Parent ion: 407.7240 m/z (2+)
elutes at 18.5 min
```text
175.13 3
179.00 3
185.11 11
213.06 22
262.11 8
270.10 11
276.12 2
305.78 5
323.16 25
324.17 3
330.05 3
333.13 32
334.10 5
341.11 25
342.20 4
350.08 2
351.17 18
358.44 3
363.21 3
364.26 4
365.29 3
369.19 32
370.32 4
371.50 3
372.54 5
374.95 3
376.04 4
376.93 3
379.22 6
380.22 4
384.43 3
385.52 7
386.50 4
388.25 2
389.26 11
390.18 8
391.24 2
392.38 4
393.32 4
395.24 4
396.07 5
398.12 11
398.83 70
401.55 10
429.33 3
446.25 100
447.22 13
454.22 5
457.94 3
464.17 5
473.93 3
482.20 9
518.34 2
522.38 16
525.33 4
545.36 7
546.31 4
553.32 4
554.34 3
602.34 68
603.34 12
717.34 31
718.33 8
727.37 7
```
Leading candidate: PDGVLASR
Probability: 99%
Modified residues: none
Formula: C34H59N11O12
Theoretical neutral mass: 813.4345 Da
Mass error: -1.3 ppm
Share of listed intensity explained: 70%
Cleavages seen: 7 of 7
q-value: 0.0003
Neutral mass: 813.433 Da
Residues whose order the peaks leave open: none
Peak annotations:
m/z 175.13: y1
m/z 185.11: a2
m/z 213.06: b2
m/z 262.11: y2
m/z 270.10: b3
m/z 333.13: y3
m/z 341.11: a4
m/z 351.17: b4-H2O
m/z 369.19: b4
m/z 370.32: b4 iso1
m/z 398.83: parent-H2O++
m/z 446.25: y4
m/z 447.22: y4 iso1
m/z 464.17: b5-H2O
m/z 482.20: b5
m/z 545.36: y5
m/z 553.32: b6
m/z 602.34: y6
m/z 603.34: y6 iso1
m/z 717.34: y7
m/z 718.33: y7 iso1

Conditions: Experimental condition: run type: standard; material: synthetic tryptic peptide pool. Recorded with CID fragmentation (instrument: Orbitrap Fusion ETD). Fragment tolerance: 0.5 m/z. These are synthetic peptides, not a digest.